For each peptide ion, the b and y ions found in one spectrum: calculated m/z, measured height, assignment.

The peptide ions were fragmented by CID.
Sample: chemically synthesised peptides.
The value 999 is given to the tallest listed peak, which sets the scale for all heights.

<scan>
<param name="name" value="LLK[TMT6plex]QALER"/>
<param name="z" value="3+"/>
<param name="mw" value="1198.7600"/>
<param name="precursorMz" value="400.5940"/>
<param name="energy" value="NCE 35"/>
<peaks>
  <peak mz="175.119" intensity="79" ann="y1"/>
  <peak mz="227.175" intensity="127" ann="b2"/>
  <peak mz="292.720" intensity="143" ann="b3++"/>
  <peak mz="304.162" intensity="48" ann="y2"/>
  <peak mz="308.674" intensity="48" ann="y5++"/>
  <peak mz="356.750" intensity="159" ann="b4++"/>
  <peak mz="392.268" intensity="174" ann="b5++"/>
  <peak mz="417.246" intensity="270" ann="y3"/>
  <peak mz="448.810" intensity="32" ann="b6++"/>
  <peak mz="487.303" intensity="999" ann="y6++"/>
  <peak mz="488.283" intensity="222" ann="y4"/>
  <peak mz="513.331" intensity="32" ann="b7++"/>
  <peak mz="543.845" intensity="63" ann="y7++"/>
  <peak mz="584.433" intensity="79" ann="b3"/>
  <peak mz="616.341" intensity="95" ann="y5"/>
</peaks>
</scan>

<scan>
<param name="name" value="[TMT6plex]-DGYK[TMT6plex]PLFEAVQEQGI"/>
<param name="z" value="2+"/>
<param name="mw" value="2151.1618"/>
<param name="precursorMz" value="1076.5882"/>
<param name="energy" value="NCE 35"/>
<peaks>
  <peak mz="345.197" intensity="400" ann="b1"/>
  <peak mz="402.219" intensity="10" ann="b2"/>
  <peak mz="446.225" intensity="10" ann="y4"/>
  <peak mz="565.282" intensity="30" ann="b3"/>
  <peak mz="574.283" intensity="40" ann="y5"/>
  <peak mz="640.376" intensity="80" ann="b7++"/>
  <peak mz="673.352" intensity="10" ann="y6"/>
  <peak mz="704.897" intensity="290" ann="b8++"/>
  <peak mz="740.416" intensity="430" ann="b9++"/>
  <peak mz="744.389" intensity="30" ann="y7"/>
  <peak mz="789.950" intensity="470" ann="b10++"/>
  <peak mz="794.451" intensity="10" ann="y12++"/>
  <peak mz="853.980" intensity="649" ann="b11++"/>
  <peak mz="873.431" intensity="40" ann="y8"/>
  <peak mz="904.493" intensity="80" ann="y14++"/>
  <peak mz="918.501" intensity="889" ann="b12++"/>
  <peak mz="922.540" intensity="420" ann="b4"/>
  <peak mz="982.530" intensity="999" ann="b13++"/>
  <peak mz="1011.041" intensity="559" ann="b14++"/>
  <peak mz="1019.593" intensity="140" ann="b5"/>
  <peak mz="1020.500" intensity="150" ann="y9"/>
  <peak mz="1132.677" intensity="110" ann="b6"/>
  <peak mz="1133.584" intensity="40" ann="y10"/>
  <peak mz="1230.636" intensity="130" ann="y11"/>
  <peak mz="1279.745" intensity="110" ann="b7"/>
  <peak mz="1408.788" intensity="160" ann="b8"/>
  <peak mz="1479.825" intensity="90" ann="b9"/>
  <peak mz="1578.893" intensity="260" ann="b10"/>
  <peak mz="1587.894" intensity="20" ann="y12"/>
  <peak mz="1706.952" intensity="50" ann="b11"/>
  <peak mz="1807.979" intensity="559" ann="y14"/>
  <peak mz="1835.994" intensity="40" ann="b12"/>
</peaks>
</scan>

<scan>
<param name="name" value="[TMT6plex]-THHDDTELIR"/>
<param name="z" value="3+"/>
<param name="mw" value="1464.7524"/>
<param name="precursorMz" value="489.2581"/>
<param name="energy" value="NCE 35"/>
<peaks>
  <peak mz="175.119" intensity="68" ann="y1"/>
  <peak mz="288.203" intensity="34" ann="y2"/>
  <peak mz="303.172" intensity="182" ann="b3++"/>
  <peak mz="331.218" intensity="91" ann="b1"/>
  <peak mz="360.685" intensity="386" ann="b4++"/>
  <peak mz="401.287" intensity="125" ann="y3"/>
  <peak mz="418.198" intensity="216" ann="b5++"/>
  <peak mz="468.277" intensity="999" ann="b2"/>
  <peak mz="499.749" intensity="409" ann="y8++"/>
  <peak mz="530.330" intensity="91" ann="y4"/>
  <peak mz="533.244" intensity="261" ann="b7++"/>
  <peak mz="568.278" intensity="23" ann="y9++"/>
  <peak mz="589.786" intensity="79" ann="b8++"/>
  <peak mz="605.336" intensity="23" ann="b3"/>
  <peak mz="631.377" intensity="272" ann="y5"/>
  <peak mz="646.328" intensity="45" ann="b9++"/>
  <peak mz="746.404" intensity="318" ann="y6"/>
  <peak mz="861.431" intensity="363" ann="y7"/>
</peaks>
</scan>

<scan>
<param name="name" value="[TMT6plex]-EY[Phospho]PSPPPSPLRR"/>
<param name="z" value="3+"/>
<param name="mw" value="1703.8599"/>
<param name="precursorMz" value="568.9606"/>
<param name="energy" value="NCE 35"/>
<peaks>
  <peak mz="175.119" intensity="50" ann="y1"/>
  <peak mz="271.182" intensity="90" ann="y4++"/>
  <peak mz="314.698" intensity="20" ann="y5++"/>
  <peak mz="331.220" intensity="10" ann="y2"/>
  <peak mz="359.213" intensity="30" ann="b1"/>
  <peak mz="363.224" intensity="120" ann="y6++"/>
  <peak mz="411.751" intensity="280" ann="y7++"/>
  <peak mz="444.304" intensity="10" ann="y3"/>
  <peak mz="460.277" intensity="999" ann="y8++"/>
  <peak mz="503.793" intensity="20" ann="y9++"/>
  <peak mz="541.357" intensity="90" ann="y4"/>
  <peak mz="552.320" intensity="80" ann="y10++"/>
  <peak mz="602.242" intensity="80" ann="b2"/>
  <peak mz="628.389" intensity="40" ann="y5"/>
  <peak mz="673.834" intensity="20" ann="y11++"/>
  <peak mz="725.442" intensity="150" ann="y6"/>
  <peak mz="765.881" intensity="200" ann="b11++"/>
  <peak mz="786.327" intensity="330" ann="b4"/>
  <peak mz="822.494" intensity="70" ann="y7"/>
  <peak mz="883.380" intensity="30" ann="b5"/>
  <peak mz="919.547" intensity="10" ann="y8"/>
  <peak mz="980.433" intensity="20" ann="b6"/>
</peaks>
</scan>

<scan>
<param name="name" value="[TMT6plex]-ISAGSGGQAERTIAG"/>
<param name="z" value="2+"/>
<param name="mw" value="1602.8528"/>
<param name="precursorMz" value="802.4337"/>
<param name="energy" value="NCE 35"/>
<peaks>
  <peak mz="343.254" intensity="290" ann="b1"/>
  <peak mz="359.198" intensity="20" ann="y7++"/>
  <peak mz="423.227" intensity="20" ann="y8++"/>
  <peak mz="430.286" intensity="270" ann="b2"/>
  <peak mz="451.738" intensity="10" ann="y9++"/>
  <peak mz="480.249" intensity="10" ann="y10++"/>
  <peak mz="501.323" intensity="180" ann="b3"/>
  <peak mz="517.309" intensity="330" ann="y5"/>
  <peak mz="523.765" intensity="20" ann="y11++"/>
  <peak mz="552.276" intensity="20" ann="y12++"/>
  <peak mz="558.345" intensity="160" ann="b4"/>
  <peak mz="622.333" intensity="390" ann="b11++"/>
  <peak mz="631.310" intensity="110" ann="y14++"/>
  <peak mz="645.377" intensity="200" ann="b5"/>
  <peak mz="646.352" intensity="180" ann="y6"/>
  <peak mz="672.857" intensity="340" ann="b12++"/>
  <peak mz="702.398" intensity="120" ann="b6"/>
  <peak mz="717.389" intensity="130" ann="y7"/>
  <peak mz="729.399" intensity="899" ann="b13++"/>
  <peak mz="759.420" intensity="130" ann="b7"/>
  <peak mz="764.918" intensity="929" ann="b14++"/>
  <peak mz="845.448" intensity="20" ann="y8"/>
  <peak mz="887.478" intensity="260" ann="b8"/>
  <peak mz="902.469" intensity="90" ann="y9"/>
  <peak mz="958.516" intensity="230" ann="b9"/>
  <peak mz="959.490" intensity="290" ann="y10"/>
  <peak mz="1046.522" intensity="150" ann="y11"/>
  <peak mz="1087.558" intensity="410" ann="b10"/>
  <peak mz="1103.544" intensity="470" ann="y12"/>
  <peak mz="1174.581" intensity="290" ann="y13"/>
  <peak mz="1243.659" intensity="80" ann="b11"/>
  <peak mz="1261.613" intensity="999" ann="y14"/>
</peaks>
</scan>

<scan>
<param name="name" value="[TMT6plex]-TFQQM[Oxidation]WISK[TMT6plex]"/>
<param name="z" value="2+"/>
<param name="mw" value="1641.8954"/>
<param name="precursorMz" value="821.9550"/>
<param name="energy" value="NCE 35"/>
<peaks>
  <peak mz="331.218" intensity="220" ann="b1"/>
  <peak mz="376.276" intensity="509" ann="y1"/>
  <peak mz="463.308" intensity="999" ann="y2"/>
  <peak mz="478.286" intensity="270" ann="b2"/>
  <peak mz="519.286" intensity="20" ann="y6++"/>
  <peak mz="576.392" intensity="460" ann="y3"/>
  <peak mz="606.345" intensity="490" ann="b3"/>
  <peak mz="656.850" intensity="40" ann="y8++"/>
  <peak mz="734.403" intensity="599" ann="b4"/>
  <peak mz="762.471" intensity="529" ann="y4"/>
  <peak mz="881.439" intensity="270" ann="b5"/>
  <peak mz="909.507" intensity="190" ann="y5"/>
  <peak mz="1037.565" intensity="250" ann="y6"/>
  <peak mz="1067.518" intensity="240" ann="b6"/>
  <peak mz="1165.624" intensity="190" ann="y7"/>
  <peak mz="1180.602" intensity="480" ann="b7"/>
  <peak mz="1267.634" intensity="280" ann="b8"/>
  <peak mz="1312.692" intensity="170" ann="y8"/>
</peaks>
</scan>

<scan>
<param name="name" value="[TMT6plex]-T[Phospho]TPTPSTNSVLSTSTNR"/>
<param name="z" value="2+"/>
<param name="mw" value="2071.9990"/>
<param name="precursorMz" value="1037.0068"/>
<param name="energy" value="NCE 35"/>
<peaks>
  <peak mz="390.210" intensity="30" ann="y3"/>
  <peak mz="411.184" intensity="260" ann="b1"/>
  <peak mz="477.242" intensity="140" ann="y4"/>
  <peak mz="482.757" intensity="10" ann="y9++"/>
  <peak mz="512.232" intensity="200" ann="b2"/>
  <peak mz="539.778" intensity="20" ann="y10++"/>
  <peak mz="578.289" intensity="190" ann="y5"/>
  <peak mz="590.302" intensity="50" ann="y11++"/>
  <peak mz="609.285" intensity="30" ann="b3"/>
  <peak mz="633.818" intensity="20" ann="y12++"/>
  <peak mz="665.321" intensity="400" ann="y6"/>
  <peak mz="682.344" intensity="40" ann="y13++"/>
  <peak mz="710.332" intensity="150" ann="b4"/>
  <peak mz="778.405" intensity="509" ann="y7"/>
  <peak mz="781.394" intensity="50" ann="y15++"/>
  <peak mz="807.385" intensity="90" ann="b5"/>
  <peak mz="831.918" intensity="200" ann="y16++"/>
  <peak mz="877.474" intensity="130" ann="y8"/>
  <peak mz="894.417" intensity="80" ann="b6"/>
  <peak mz="964.506" intensity="330" ann="y9"/>
  <peak mz="995.465" intensity="110" ann="b7"/>
  <peak mz="1078.549" intensity="140" ann="y10"/>
  <peak mz="1109.508" intensity="30" ann="b8"/>
  <peak mz="1179.596" intensity="190" ann="y11"/>
  <peak mz="1196.540" intensity="10" ann="b9"/>
  <peak mz="1266.628" intensity="80" ann="y12"/>
  <peak mz="1295.608" intensity="90" ann="b10"/>
  <peak mz="1363.681" intensity="659" ann="y13"/>
  <peak mz="1408.692" intensity="270" ann="b11"/>
  <peak mz="1464.729" intensity="20" ann="y14"/>
  <peak mz="1495.724" intensity="30" ann="b12"/>
  <peak mz="1561.782" intensity="999" ann="y15"/>
  <peak mz="1596.772" intensity="30" ann="b13"/>
  <peak mz="1662.829" intensity="759" ann="y16"/>
  <peak mz="1784.852" intensity="10" ann="b15"/>
  <peak mz="1898.895" intensity="150" ann="b16"/>
</peaks>
</scan>

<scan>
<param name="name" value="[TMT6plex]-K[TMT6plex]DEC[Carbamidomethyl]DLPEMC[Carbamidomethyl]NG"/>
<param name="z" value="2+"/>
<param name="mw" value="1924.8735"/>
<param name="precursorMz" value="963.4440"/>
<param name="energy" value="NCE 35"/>
<peaks>
  <peak mz="350.113" intensity="20" ann="y3"/>
  <peak mz="481.153" intensity="40" ann="y4"/>
  <peak mz="587.428" intensity="60" ann="b1"/>
  <peak mz="610.196" intensity="190" ann="y5"/>
  <peak mz="658.850" intensity="70" ann="b7++"/>
  <peak mz="702.455" intensity="410" ann="b2"/>
  <peak mz="707.249" intensity="420" ann="y6"/>
  <peak mz="723.371" intensity="490" ann="b8++"/>
  <peak mz="788.891" intensity="210" ann="b9++"/>
  <peak mz="820.333" intensity="340" ann="y7"/>
  <peak mz="831.498" intensity="60" ann="b3"/>
  <peak mz="868.907" intensity="270" ann="b10++"/>
  <peak mz="925.928" intensity="430" ann="b11++"/>
  <peak mz="935.360" intensity="10" ann="y8"/>
  <peak mz="991.528" intensity="20" ann="b4"/>
  <peak mz="1095.390" intensity="20" ann="y9"/>
  <peak mz="1106.555" intensity="999" ann="b5"/>
  <peak mz="1219.639" intensity="809" ann="b6"/>
  <peak mz="1224.433" intensity="30" ann="y10"/>
  <peak mz="1316.692" intensity="10" ann="b7"/>
  <peak mz="1445.735" intensity="100" ann="b8"/>
  <peak mz="1576.775" intensity="80" ann="b9"/>
</peaks>
</scan>

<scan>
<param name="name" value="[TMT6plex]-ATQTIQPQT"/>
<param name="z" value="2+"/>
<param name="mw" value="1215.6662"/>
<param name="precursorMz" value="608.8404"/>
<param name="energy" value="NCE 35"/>
<peaks>
  <peak mz="248.124" intensity="50" ann="y2"/>
  <peak mz="345.177" intensity="579" ann="y3"/>
  <peak mz="473.235" intensity="200" ann="y4"/>
  <peak mz="530.314" intensity="30" ann="b3"/>
  <peak mz="586.320" intensity="50" ann="y5"/>
  <peak mz="631.361" intensity="20" ann="b4"/>
  <peak mz="687.367" intensity="20" ann="y6"/>
  <peak mz="744.445" intensity="320" ann="b5"/>
  <peak mz="872.504" intensity="999" ann="b6"/>
</peaks>
</scan>

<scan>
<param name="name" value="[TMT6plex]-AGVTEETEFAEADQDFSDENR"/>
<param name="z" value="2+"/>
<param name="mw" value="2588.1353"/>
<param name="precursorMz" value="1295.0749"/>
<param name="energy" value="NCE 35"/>
<peaks>
  <peak mz="418.204" intensity="110" ann="y3"/>
  <peak mz="457.297" intensity="100" ann="b3"/>
  <peak mz="533.231" intensity="10" ann="y4"/>
  <peak mz="558.345" intensity="70" ann="b4"/>
  <peak mz="620.263" intensity="70" ann="y5"/>
  <peak mz="687.387" intensity="220" ann="b5"/>
  <peak mz="767.332" intensity="689" ann="y6"/>
  <peak mz="816.430" intensity="240" ann="b6"/>
  <peak mz="882.359" intensity="130" ann="y7"/>
  <peak mz="917.478" intensity="160" ann="b7"/>
  <peak mz="1010.417" intensity="689" ann="y8"/>
  <peak mz="1046.520" intensity="350" ann="b8"/>
  <peak mz="1066.930" intensity="20" ann="y18++"/>
  <peak mz="1125.444" intensity="130" ann="y9"/>
  <peak mz="1193.589" intensity="340" ann="b9"/>
  <peak mz="1196.481" intensity="340" ann="y10"/>
  <peak mz="1264.626" intensity="280" ann="b10"/>
  <peak mz="1325.524" intensity="150" ann="y11"/>
  <peak mz="1393.668" intensity="380" ann="b11"/>
  <peak mz="1396.561" intensity="220" ann="y12"/>
  <peak mz="1464.706" intensity="180" ann="b12"/>
  <peak mz="1543.630" intensity="340" ann="y13"/>
  <peak mz="1579.733" intensity="999" ann="b13"/>
  <peak mz="1672.672" intensity="70" ann="y14"/>
  <peak mz="1707.791" intensity="80" ann="b14"/>
  <peak mz="1773.720" intensity="200" ann="y15"/>
  <peak mz="1822.818" intensity="589" ann="b15"/>
  <peak mz="1902.762" intensity="110" ann="y16"/>
  <peak mz="1969.886" intensity="30" ann="b16"/>
</peaks>
</scan>

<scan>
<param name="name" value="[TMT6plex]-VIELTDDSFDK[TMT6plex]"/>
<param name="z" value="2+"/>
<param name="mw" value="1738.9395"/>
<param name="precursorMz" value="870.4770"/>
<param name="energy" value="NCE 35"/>
<peaks>
  <peak mz="329.239" intensity="290" ann="b1"/>
  <peak mz="376.276" intensity="849" ann="y1"/>
  <peak mz="442.323" intensity="250" ann="b2"/>
  <peak mz="478.232" intensity="20" ann="y6++"/>
  <peak mz="491.303" intensity="100" ann="y2"/>
  <peak mz="528.756" intensity="10" ann="y7++"/>
  <peak mz="571.365" intensity="589" ann="b3"/>
  <peak mz="585.298" intensity="30" ann="y8++"/>
  <peak mz="638.371" intensity="80" ann="y3"/>
  <peak mz="684.449" intensity="320" ann="b4"/>
  <peak mz="706.361" intensity="120" ann="y10++"/>
  <peak mz="725.403" intensity="999" ann="y4"/>
  <peak mz="785.497" intensity="190" ann="b5"/>
  <peak mz="840.430" intensity="719" ann="y5"/>
  <peak mz="900.524" intensity="619" ann="b6"/>
  <peak mz="955.457" intensity="190" ann="y6"/>
  <peak mz="1015.551" intensity="819" ann="b7"/>
  <peak mz="1056.505" intensity="420" ann="y7"/>
  <peak mz="1102.583" intensity="90" ann="b8"/>
  <peak mz="1169.589" intensity="350" ann="y8"/>
  <peak mz="1249.651" intensity="40" ann="b9"/>
  <peak mz="1298.631" intensity="240" ann="y9"/>
  <peak mz="1364.678" intensity="619" ann="b10"/>
  <peak mz="1411.715" intensity="380" ann="y10"/>
</peaks>
</scan>

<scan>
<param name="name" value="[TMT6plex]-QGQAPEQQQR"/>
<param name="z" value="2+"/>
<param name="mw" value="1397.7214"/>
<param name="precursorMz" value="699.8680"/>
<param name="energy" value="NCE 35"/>
<peaks>
  <peak mz="303.178" intensity="30" ann="y2"/>
  <peak mz="358.229" intensity="390" ann="b1"/>
  <peak mz="415.250" intensity="200" ann="b2"/>
  <peak mz="431.236" intensity="60" ann="y3"/>
  <peak mz="543.309" intensity="539" ann="b3"/>
  <peak mz="559.295" intensity="599" ann="y4"/>
  <peak mz="614.346" intensity="999" ann="b4"/>
  <peak mz="688.337" intensity="100" ann="y5"/>
  <peak mz="711.399" intensity="30" ann="b5"/>
  <peak mz="785.390" intensity="719" ann="y6"/>
  <peak mz="840.441" intensity="629" ann="b6"/>
  <peak mz="856.427" intensity="420" ann="y7"/>
  <peak mz="968.500" intensity="210" ann="b7"/>
  <peak mz="984.486" intensity="50" ann="y8"/>
  <peak mz="1041.507" intensity="629" ann="y9"/>
  <peak mz="1096.558" intensity="170" ann="b8"/>
  <peak mz="1224.617" intensity="150" ann="b9"/>
</peaks>
</scan>

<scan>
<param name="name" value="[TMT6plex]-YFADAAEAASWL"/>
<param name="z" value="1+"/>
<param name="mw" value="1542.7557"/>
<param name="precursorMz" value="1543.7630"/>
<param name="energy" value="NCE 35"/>
<peaks>
  <peak mz="540.302" intensity="60" ann="b2"/>
  <peak mz="611.339" intensity="70" ann="b3"/>
  <peak mz="726.366" intensity="669" ann="b4"/>
  <peak mz="797.403" intensity="250" ann="b5"/>
  <peak mz="868.440" intensity="350" ann="b6"/>
  <peak mz="997.483" intensity="679" ann="b7"/>
  <peak mz="1068.520" intensity="729" ann="b8"/>
  <peak mz="1139.557" intensity="999" ann="b9"/>
  <peak mz="1226.589" intensity="639" ann="b10"/>
  <peak mz="1412.668" intensity="170" ann="b11"/>
</peaks>
</scan>

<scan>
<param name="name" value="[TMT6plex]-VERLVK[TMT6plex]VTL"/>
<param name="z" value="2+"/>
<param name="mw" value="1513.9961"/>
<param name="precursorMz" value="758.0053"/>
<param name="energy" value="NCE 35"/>
<peaks>
  <peak mz="329.239" intensity="70" ann="b1"/>
  <peak mz="458.281" intensity="140" ann="b2"/>
  <peak mz="529.368" intensity="470" ann="y7++"/>
  <peak mz="592.400" intensity="709" ann="b6++"/>
  <peak mz="593.890" intensity="50" ann="y8++"/>
  <peak mz="614.382" intensity="130" ann="b3"/>
  <peak mz="641.934" intensity="999" ann="b7++"/>
  <peak mz="689.476" intensity="190" ann="y4"/>
  <peak mz="692.458" intensity="889" ann="b8++"/>
  <peak mz="727.466" intensity="260" ann="b4"/>
  <peak mz="788.544" intensity="90" ann="y5"/>
  <peak mz="826.535" intensity="120" ann="b5"/>
  <peak mz="901.628" intensity="170" ann="y6"/>
  <peak mz="1057.729" intensity="110" ann="y7"/>
  <peak mz="1183.793" intensity="20" ann="b6"/>
  <peak mz="1186.772" intensity="50" ann="y8"/>
  <peak mz="1282.861" intensity="20" ann="b7"/>
</peaks>
</scan>